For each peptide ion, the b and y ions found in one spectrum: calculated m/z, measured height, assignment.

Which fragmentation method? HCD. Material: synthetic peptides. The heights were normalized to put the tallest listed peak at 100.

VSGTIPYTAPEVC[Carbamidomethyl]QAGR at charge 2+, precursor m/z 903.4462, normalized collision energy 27
187.108 2 b2+
345.177 15 b4+
458.261 14 b5+
458.719 2 y8++
591.267 3 y5+
674.819 34 y12++
690.335 2 y6+
731.361 6 y13++
890.462 1 b9+
916.431 30 y8+
987.468 11 y9+
1088.515 11 y10+
1251.579 4 y11+
1348.631 100 y12+
1461.715 2 y13+

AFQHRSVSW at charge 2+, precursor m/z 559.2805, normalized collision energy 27
205.097 100 y1+
219.113 22 b2+
292.129 68 y2+
347.171 10 b3+
364.185 14 b6++
413.720 38 b7++
450.228 31 y7++
457.236 78 b8++
484.230 8 b4+
523.762 43 y8++
634.331 41 y5+
640.331 15 b5+
727.363 9 b6+
771.390 97 y6+
826.432 47 b7+
899.448 63 y7+

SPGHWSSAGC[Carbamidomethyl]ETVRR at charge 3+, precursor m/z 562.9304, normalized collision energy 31
175.119 7 y1+
185.092 7 b2+
242.114 2 b3+
266.172 3 y4++
379.172 12 b4+
439.219 2 y7++
474.738 2 y8++
518.254 9 y9++
531.336 1 y4+
561.770 58 y10++
565.252 5 b5+
652.284 1 b6+
654.809 100 y11++
723.339 18 y12++
751.849 46 y13++
756.836 2 b14++
800.376 3 y14++

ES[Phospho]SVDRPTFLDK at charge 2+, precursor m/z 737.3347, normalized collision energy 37
147.113 100 y1+
262.140 81 y2+
375.224 16 y3+
522.292 9 y4+
720.393 32 y6+
876.494 13 y7+
991.521 12 y8+
1090.589 11 y9+

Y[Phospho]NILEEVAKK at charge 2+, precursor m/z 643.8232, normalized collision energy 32
147.113 10 y1+
275.208 13 y2+
346.245 19 y3+
358.080 100 b2+
445.313 14 y4+
465.287 4 y8++
471.164 44 b3+
522.308 6 y9++
574.356 23 y5+
584.248 5 b4+
703.398 50 y6+
816.483 77 y7+
842.333 3 b6+
929.567 28 y8+
941.402 2 b7+
1043.609 2 y9+